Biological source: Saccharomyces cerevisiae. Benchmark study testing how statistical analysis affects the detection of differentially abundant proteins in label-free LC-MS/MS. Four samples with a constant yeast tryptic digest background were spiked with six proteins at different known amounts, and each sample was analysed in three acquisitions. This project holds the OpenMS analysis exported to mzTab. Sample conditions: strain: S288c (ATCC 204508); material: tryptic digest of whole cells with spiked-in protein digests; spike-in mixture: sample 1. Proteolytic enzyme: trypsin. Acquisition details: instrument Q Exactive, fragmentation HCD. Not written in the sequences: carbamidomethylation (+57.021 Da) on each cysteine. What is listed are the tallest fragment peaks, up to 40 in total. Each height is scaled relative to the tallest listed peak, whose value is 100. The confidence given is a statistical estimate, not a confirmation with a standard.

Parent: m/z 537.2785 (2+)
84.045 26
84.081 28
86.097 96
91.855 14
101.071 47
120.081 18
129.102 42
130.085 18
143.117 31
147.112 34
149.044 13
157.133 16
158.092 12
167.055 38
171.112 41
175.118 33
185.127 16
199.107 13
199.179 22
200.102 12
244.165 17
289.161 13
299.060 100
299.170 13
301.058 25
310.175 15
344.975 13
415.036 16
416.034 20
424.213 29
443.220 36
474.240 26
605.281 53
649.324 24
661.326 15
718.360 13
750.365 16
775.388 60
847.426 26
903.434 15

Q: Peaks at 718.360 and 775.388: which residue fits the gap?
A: Gap: 57.028 | Match: glycine (G) | Residue mass: 57.021

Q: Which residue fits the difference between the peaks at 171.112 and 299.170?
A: Gap 128.058: glutamine (Q), residue mass 128.059.

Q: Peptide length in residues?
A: 11 residues in total.

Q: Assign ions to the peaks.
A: 175.118 y1+ +R, 289.161 y3+ +GG, 474.240 y5+ +NA, 605.281 y6+ +M, 718.360 y7+ +I, 775.388 y8+ +G, 171.112 b2+ +VA, 299.170 b3+ +Q, 158.092 y1-NH3+, 143.117 a2+, 84.045 Q-NH3 immonium, 86.097 L/I immonium, 101.071 Q immonium

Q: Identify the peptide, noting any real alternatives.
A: VAQGIMNAGGR, 0.99